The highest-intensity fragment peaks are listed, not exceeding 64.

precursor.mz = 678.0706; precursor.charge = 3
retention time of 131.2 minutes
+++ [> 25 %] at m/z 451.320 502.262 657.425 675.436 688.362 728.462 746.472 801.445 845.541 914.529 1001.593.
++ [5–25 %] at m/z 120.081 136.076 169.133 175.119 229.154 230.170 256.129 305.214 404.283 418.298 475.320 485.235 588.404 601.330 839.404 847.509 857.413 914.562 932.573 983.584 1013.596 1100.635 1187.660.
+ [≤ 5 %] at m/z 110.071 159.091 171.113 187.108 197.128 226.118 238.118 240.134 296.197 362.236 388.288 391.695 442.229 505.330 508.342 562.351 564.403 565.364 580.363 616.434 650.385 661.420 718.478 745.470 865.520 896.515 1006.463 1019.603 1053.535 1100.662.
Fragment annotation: y1 +R = 175.119 | y4 +PTE = 502.262 | y5 +V = 601.330 | y6 +S = 688.362 | y7 +L = 801.445 | y8 +L = 914.529 | y9 +V = 1013.596 | y10 +S = 1100.635 | y11 +S = 1187.660 | b1 +[TMTpro]-G = 362.236 | b2 +L = 475.320 | b3 +L = 588.404 | b4 +S = 675.436 | b5 +A = 746.472 | b6 +V = 845.541 | b7 +S = 932.573 | b8 +S = 1019.603 | y4-NH3 = 485.235 | y8-H2O = 896.515 | b4-H2O = 657.425 | b5-H2O = 728.462 | b7-H2O = 914.562 | b8-H2O = 1001.593 | b9-H2O = 1100.662 | a5 = 718.478 | int(VP-CO) = 169.133 | int(AV) = 171.113 | int(VS) = 187.108 | int(VP) = 197.128 | whole tag = 305.214
Best hit: [TMTpro]-GLLSAVSSVLLSVPTER, probability 99%
Modified residues: a TMTpro tag on the N-terminus
Calculated monoisotopic mass: 2031.1900 Da
Explained intensity: 76%
Bonds covered: 14 of 16
From protein: Telomere length regulation protein TEL2 homolog (Telo2, Q9DC40)
Protein's organism: Mus musculus
Stretches of unproven order: P14-E16

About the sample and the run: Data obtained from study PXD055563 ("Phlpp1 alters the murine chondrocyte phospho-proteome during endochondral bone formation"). Source organism: Mus musculus. The sample: material: chondrocytes; extract: total protein (unenriched); fraction: 08. Enzyme: trypsin. The mass spectrometer was Orbitrap Fusion Lumos.